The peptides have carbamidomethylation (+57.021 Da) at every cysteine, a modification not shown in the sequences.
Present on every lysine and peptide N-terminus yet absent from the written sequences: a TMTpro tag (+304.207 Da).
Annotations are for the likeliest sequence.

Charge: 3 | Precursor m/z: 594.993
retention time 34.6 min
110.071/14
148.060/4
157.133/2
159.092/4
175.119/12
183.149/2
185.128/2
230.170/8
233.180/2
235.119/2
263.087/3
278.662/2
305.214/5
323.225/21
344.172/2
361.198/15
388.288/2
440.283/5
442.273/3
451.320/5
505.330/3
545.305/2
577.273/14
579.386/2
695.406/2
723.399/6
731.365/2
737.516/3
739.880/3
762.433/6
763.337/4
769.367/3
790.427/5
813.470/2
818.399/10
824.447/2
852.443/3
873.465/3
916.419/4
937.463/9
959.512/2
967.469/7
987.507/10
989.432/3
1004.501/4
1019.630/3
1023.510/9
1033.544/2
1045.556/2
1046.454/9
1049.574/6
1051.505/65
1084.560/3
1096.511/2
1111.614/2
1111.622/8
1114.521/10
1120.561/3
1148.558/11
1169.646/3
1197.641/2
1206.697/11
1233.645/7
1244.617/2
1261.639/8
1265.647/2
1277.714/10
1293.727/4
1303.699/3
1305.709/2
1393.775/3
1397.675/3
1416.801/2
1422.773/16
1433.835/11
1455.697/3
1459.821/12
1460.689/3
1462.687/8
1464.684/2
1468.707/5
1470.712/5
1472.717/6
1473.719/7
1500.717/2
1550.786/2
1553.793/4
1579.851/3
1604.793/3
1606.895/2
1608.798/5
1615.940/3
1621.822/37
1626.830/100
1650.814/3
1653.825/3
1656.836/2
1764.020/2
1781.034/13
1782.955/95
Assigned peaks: 175.119 -> y1 +R, 361.198 -> y2 +W, 577.273 -> y4 +SE, 763.337 -> y6 +AD, 989.432 -> y8 +PE, 1046.454 -> y9 +G, 737.516 -> b1 +K, 1206.697 -> b6, 1293.727 -> b7 +S, 1422.773 -> b8 +E, 344.172 -> y2-NH3, 1782.955 -> parent, 159.092 -> immonium W, 305.214 -> tag ion
Sequence: KGPEADSEWR, fairly high
PTMs: only the fixed ones
Formula: C66[13C]14H125N17[15N]4O24
Calculated monoisotopic mass: 1781.9557 Da
Bond coverage: 7 of 9
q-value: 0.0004
Source protein: Eukaryotic translation initiation factor 3 subunit A (Eif3a, Q1JU68)
Position in protein: 901-910
Protein's organism: Rattus norvegicus
Observed mass: 1781.957 Da
Order not shown by the fragments: P3-E4, A5-D6

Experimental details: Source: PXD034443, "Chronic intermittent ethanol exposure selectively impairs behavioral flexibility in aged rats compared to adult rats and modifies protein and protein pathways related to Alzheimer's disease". Organism: Rattus norvegicus. Conditions of this sample: material: hippocampus; time: young adult (8 weeks old at start); tmt mix: ethanol gavage and water gavage rats; fraction: 23. Proteins were digested with trypsin. Instrument for these spectra: Q Exactive HF.